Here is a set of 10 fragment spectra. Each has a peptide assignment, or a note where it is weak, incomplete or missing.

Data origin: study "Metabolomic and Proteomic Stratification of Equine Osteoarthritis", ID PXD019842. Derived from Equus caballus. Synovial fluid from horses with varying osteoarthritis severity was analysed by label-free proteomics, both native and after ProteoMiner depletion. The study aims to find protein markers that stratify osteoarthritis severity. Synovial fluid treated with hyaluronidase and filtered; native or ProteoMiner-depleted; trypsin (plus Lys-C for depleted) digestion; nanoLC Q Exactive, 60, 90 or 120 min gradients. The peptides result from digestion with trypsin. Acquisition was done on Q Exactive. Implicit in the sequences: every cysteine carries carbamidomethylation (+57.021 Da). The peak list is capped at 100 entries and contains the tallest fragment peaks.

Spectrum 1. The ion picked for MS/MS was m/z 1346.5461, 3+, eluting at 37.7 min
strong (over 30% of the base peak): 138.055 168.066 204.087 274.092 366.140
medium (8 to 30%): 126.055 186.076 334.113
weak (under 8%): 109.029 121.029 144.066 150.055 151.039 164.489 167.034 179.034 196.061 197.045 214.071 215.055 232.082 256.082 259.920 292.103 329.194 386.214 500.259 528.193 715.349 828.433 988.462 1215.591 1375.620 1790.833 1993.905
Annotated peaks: none
Possible peptides: unidentified

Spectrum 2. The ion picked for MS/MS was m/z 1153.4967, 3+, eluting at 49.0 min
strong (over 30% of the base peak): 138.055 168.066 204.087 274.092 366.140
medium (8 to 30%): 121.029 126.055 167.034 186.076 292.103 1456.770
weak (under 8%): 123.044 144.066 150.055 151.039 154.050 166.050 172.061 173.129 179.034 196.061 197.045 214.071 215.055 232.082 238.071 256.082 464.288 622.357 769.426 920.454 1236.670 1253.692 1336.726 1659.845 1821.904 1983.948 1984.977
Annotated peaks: 138.055 HexNAc fragment, 204.087 HexNAc, 168.066 HexNAc-2H2O, 274.092 NeuAc-H2O, 366.140 HexHexNAc, 186.076 HexNAc-H2O, 1456.770 Y1, 292.103 NeuAc, 144.066 HexNAc fragment, 1253.692 Y0, 1659.845 Y2, 173.129 a2, 622.357 y6, 1983.948 Y4, 769.426 y7, 1821.904 Y3, 920.454 b9-NH3, 464.288 y4
Possible peptides:
1. TVLGN(+2204.77)FSAFVAK | 90%

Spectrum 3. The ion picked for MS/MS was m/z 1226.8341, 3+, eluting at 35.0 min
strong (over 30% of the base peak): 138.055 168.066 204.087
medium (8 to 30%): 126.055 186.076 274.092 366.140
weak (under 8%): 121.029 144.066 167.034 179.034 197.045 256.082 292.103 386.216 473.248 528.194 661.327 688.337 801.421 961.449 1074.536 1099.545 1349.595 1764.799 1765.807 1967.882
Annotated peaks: 138.055 HexNAc fragment, 204.087 HexNAc, 168.066 HexNAc-2H2O, 366.140 HexHexNAc, 186.076 HexNAc-H2O, 274.092 NeuAc-H2O, 144.066 HexNAc fragment, 292.103 NeuAc, 1967.882 Y1, 688.337 y8, 1074.536 y11, 1765.807 Y0 13C, 961.449 y10, 528.194 Hex2HexNAc, 386.216 y4, 1764.799 Y0, 1349.595 y13, 801.421 y9, 473.248 y5
Possible peptides:
1. N(+1913.68)STLCDLCIGSASGPGR | 90%

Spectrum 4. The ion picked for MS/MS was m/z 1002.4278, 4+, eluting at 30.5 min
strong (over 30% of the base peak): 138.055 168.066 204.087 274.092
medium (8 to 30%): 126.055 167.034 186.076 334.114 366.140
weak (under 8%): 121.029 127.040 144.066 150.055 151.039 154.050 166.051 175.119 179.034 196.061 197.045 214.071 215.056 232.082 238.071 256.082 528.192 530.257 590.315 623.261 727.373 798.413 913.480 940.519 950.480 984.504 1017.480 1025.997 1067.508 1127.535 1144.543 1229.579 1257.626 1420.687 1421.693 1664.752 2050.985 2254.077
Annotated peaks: 138.055 HexNAc fragment, 204.087 HexNAc, 168.066 HexNAc-2H2O, 366.140 HexHexNAc, 186.076 HexNAc-H2O, 590.315 y6, 144.066 HexNAc fragment, 1025.997 Y0^2, 1144.543 y11, 1257.626 y12, 798.413 y8, 2254.077 Y1, 528.192 Hex2HexNAc, 984.504 y10, 727.373 y7, 1421.693 y13 13C, 1420.687 y13, 2050.985 Y0, 530.257 b5
Possible peptides:
1. SSLNQTYICSVAHPASSTK with an N-glycan of about 1956 Da, composition not settled | 90%

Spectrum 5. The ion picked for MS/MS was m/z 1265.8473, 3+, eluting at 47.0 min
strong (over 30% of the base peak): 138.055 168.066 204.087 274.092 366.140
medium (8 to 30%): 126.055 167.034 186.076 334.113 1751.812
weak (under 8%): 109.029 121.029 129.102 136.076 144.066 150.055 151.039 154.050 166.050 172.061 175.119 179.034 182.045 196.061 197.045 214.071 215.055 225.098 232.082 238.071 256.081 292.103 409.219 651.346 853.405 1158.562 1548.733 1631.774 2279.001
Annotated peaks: 138.055 HexNAc fragment, 204.087 HexNAc, 168.066 HexNAc-2H2O, 274.092 NeuAc-H2O, 366.140 HexHexNAc, 186.076 HexNAc-H2O, 1751.812 Y1, 144.066 HexNAc fragment, 292.103 NeuAc, 651.346 y5, 136.076 imm Y, 2279.001 Y4, 175.119 y1, 1548.733 Y0, 853.405 y7, 409.219 y3
Possible peptides:
1. AAYYN(+2245.80)LSDEISFR as its M+1 isotope | 90%

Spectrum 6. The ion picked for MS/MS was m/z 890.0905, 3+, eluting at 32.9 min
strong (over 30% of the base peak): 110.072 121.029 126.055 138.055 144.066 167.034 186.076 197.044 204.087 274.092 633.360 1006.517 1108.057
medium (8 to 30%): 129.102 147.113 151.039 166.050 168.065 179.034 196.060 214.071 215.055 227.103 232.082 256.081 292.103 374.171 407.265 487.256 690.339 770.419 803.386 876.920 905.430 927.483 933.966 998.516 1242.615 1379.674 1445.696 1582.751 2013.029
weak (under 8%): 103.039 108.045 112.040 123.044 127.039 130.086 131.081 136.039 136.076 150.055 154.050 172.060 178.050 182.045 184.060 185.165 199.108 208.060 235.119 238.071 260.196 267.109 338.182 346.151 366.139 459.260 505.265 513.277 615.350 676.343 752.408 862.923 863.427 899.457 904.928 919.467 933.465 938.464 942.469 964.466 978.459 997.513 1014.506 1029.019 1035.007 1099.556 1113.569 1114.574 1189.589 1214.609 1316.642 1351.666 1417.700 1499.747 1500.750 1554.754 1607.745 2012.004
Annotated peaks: 274.092 NeuAc-H2O, 1006.517 Y0^2, 633.360 y5, 186.076 HexNAc-H2O, 138.055 HexNAc fragment, 144.066 HexNAc fragment, 204.087 HexNAc, 1108.057 Y1^2, 110.072 imm H, 374.171 internal-PEF, 227.103 internal-PE, 1379.674 b13, 292.103 NeuAc, 168.065 HexNAc-2H2O, 1242.615 b12, 407.265 y3, 147.113 y1, 933.966 b17^2 13C, 876.920 b16^2, 770.419 y6, 803.386 b15^2, 129.102 y1-H2O, 927.483 y16^2, 487.256 internal-PEFL, 690.339 b13^2, 933.465 b17^2, 130.086 y1-NH3, 513.277 b5, 199.108 internal-PT, 752.408 y6-H2O, 260.196 y2, 1500.750 y13 13C, 899.457 y7, 1014.506 b10, 235.119 internal-HP, 1114.574 b11 13C, 1113.569 b11, 267.109 internal-EH, 131.081 a2, 1499.747 y13, 366.139 HexHexNAc, 615.350 y5-H2O
Possible peptides:
1. ASPTRPSSMVVEHPEFLK, carrying O-linked sugar of composition HexNAc1Hex1NeuAc1 (+656.228 Da) at an undetermined site | 90%

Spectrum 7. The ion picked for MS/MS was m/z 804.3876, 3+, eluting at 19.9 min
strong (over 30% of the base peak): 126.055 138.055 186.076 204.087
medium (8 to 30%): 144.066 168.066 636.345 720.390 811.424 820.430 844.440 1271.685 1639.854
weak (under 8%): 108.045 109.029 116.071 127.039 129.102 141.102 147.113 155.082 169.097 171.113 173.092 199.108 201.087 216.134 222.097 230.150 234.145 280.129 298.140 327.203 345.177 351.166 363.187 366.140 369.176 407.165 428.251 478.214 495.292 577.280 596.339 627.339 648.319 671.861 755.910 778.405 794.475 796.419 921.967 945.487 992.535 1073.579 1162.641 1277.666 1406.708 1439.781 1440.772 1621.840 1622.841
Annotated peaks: 204.087 HexNAc, 138.055 HexNAc fragment, 186.076 HexNAc-H2O, 144.066 HexNAc fragment, 168.066 HexNAc-2H2O, 820.430 Y0^2, 844.440 y8, 720.390 y14^2, 1639.854 Y0, 636.345 y12^2, 1271.685 y12, 234.145 y2, 129.102 y1-H2O, 945.487 y9, 327.203 internal-PTK, 280.129 b3-H2O, 478.214 y4, 169.097 internal-AP, 1439.781 y14, 366.140 HexHexNAc, 201.087 b2, 648.319 y6, 298.140 b3, 141.102 internal-AP-CO, 173.092 a2, 796.419 b8, 755.910 y15^2, 199.108 internal-PT, 778.405 b8-H2O, 345.177 y3-H2O, 1073.579 y10, 363.187 y3, 671.861 y13^2, 428.251 internal-PTKT, 1277.666 b13, 171.113 internal-VA, 216.134 y2-H2O, 495.292 internal-PAPTK, 147.113 y1, 577.280 y5, 369.176 b4, 921.967 Y1^2, 627.339 y12-H2O^2, 351.166 b4-H2O, 1162.641 b12, 992.535 b10, 1406.708 b14, 596.339 internal-PAPTKT, 230.150 internal-TK
Possible peptides:
1. EAPAPTKTPVAVDESK with O-linked sugar of composition HexNAc3Hex1 (+771.291 Da) (unlocalised) | 90%

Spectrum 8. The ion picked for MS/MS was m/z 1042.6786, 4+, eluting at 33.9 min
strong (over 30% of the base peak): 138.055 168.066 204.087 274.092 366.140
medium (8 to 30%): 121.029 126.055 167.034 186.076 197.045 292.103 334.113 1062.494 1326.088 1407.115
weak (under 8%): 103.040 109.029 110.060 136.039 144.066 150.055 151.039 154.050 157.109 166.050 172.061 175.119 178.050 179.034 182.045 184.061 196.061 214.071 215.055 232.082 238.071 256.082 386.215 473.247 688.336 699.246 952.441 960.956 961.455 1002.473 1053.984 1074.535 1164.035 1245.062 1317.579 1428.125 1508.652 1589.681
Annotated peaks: 138.055 HexNAc fragment, 204.087 HexNAc, 168.066 HexNAc-2H2O, 274.092 NeuAc-H2O, 366.140 HexHexNAc, 186.076 HexNAc-H2O, 1062.494 Y1^2, 1407.115 Y5^2, 1326.088 Y4^2, 292.103 NeuAc, 144.066 HexNAc fragment, 1245.062 Y3^2, 1074.535 y11, 1164.035 Y2^2, 688.336 y8, 961.455 y10, 157.109 y1-H2O, 386.215 y4, 473.247 y5, 960.956 Y0^2, 175.119 y1
Possible peptides:
1. RN(+2245.80)STLCDLCIGSASGPGR as its M+1 isotope | 90%

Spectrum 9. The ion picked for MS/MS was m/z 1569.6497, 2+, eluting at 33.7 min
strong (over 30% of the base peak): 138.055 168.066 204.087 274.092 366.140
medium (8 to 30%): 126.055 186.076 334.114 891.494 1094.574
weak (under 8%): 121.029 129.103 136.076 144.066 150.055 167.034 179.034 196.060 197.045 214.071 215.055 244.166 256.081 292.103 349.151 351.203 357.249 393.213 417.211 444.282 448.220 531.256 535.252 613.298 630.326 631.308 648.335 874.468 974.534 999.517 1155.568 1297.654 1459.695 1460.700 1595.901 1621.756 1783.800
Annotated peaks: 204.087 HexNAc, 138.055 HexNAc fragment, 168.066 HexNAc-2H2O, 274.092 NeuAc-H2O, 366.140 HexHexNAc, 186.076 HexNAc-H2O, 1094.574 Y1, 891.494 Y0, 144.066 HexNAc fragment, 292.103 NeuAc, 244.166 y2, 630.326 b6-H2O, 631.308 b6-NH3, 648.335 b6, 1297.654 Y2, 444.282 y4, 1621.756 Y4, 448.220 b4, 349.151 b3, 136.076 imm Y, 1460.700 Y3 13C, 535.252 b5, 1459.695 Y3, 1783.800 Y5, 129.103 y1-H2O, 357.249 y3
Possible peptides:
1. YAN(+2245.80)VSLPK as its M+1 isotope | 90%

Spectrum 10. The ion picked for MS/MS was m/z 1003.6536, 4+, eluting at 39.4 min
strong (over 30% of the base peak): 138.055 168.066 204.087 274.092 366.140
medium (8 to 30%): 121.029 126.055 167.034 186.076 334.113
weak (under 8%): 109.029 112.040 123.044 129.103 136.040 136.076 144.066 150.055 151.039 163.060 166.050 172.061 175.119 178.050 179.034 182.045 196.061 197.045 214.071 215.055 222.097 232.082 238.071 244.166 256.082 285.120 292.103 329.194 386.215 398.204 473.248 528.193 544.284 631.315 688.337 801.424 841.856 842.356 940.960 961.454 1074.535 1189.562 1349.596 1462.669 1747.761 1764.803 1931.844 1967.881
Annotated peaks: 138.055 HexNAc fragment, 204.087 HexNAc, 168.066 HexNAc-2H2O, 274.092 NeuAc-H2O, 366.140 HexHexNAc, 186.076 HexNAc-H2O, 144.066 HexNAc fragment, 688.337 y8, 1967.881 Y1, 292.103 NeuAc, 1764.803 Y0, 961.454 y10, 473.248 y5, 1074.535 y11, 1349.596 y13, 386.215 y4, 801.424 y9, 1189.562 y12, 631.315 y7, 329.194 y3, 528.193 Hex2HexNAc, 1462.669 y14, 285.120 b3-H2O, 544.284 y6, 398.204 b4-H2O, 175.119 y1
Possible peptides:
1. N(+2245.80)STLCDLCIGSASGPGR as its M+1 isotope | 90%